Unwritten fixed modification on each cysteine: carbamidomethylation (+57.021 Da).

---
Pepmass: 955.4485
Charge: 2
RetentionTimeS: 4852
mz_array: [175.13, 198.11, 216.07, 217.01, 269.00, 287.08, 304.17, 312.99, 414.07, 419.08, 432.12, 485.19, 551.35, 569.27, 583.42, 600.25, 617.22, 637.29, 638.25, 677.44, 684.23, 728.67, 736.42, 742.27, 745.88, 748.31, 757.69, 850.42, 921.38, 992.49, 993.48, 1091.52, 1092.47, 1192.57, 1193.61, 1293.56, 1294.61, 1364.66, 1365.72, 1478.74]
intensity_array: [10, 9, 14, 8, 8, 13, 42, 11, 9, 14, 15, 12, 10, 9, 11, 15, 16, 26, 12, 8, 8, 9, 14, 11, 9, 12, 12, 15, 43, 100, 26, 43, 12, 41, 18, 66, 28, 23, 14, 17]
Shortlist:
- DTNTNATTVAANVAFDER (prob. 99%)
Modifications: none; Chemical formula: C78H124N24O32; Mass error: +0.6 ppm; Intensity explained: 82%; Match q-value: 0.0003; From protein: ABC1 atypical kinase-like domain-containing protein (LOC101253462, A0A3Q7FLU7); Neutral mass: 1908.882 Da; Order not fixed by the main ion series: D1-T2, N3-T4, A14-F15
Assignments: 992.49 = y9 | 1293.56 = y12 | 921.38 = y8 | 1091.52 = y10 | 304.17 = y2 | 1192.57 = y11 | 1294.61 = y12 M+1 | 637.29 = y5 | 993.48 = y9 M+1 | 1364.66 = y13 | 1193.61 = y11 M+1 | 1478.74 = y14 | 617.22 = b6 | 432.12 = b4 | 850.42 = y7 | 600.25 = b6-NH3 | 419.08 = y3 | 1365.72 = y13 M+1 | 736.42 = y6 | 287.08 = y2-NH3 | 1092.47 = y10 M+1 | 638.25 = y5 M+1 | 312.99 = b3-H2O | 175.13 = y1 | 414.07 = b4-H2O | 217.01 = b2

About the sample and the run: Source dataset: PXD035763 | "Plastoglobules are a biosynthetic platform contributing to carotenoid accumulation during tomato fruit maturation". Taxon: Solanum lycopersicum. Recorded for this sample: strain: Micro-Tom; material: fruit plastoglobules. Proteolysis: trypsin. The peptides were measured on Orbitrap Exploris 480. Expect fragment mass errors of up to 0.5 m/z.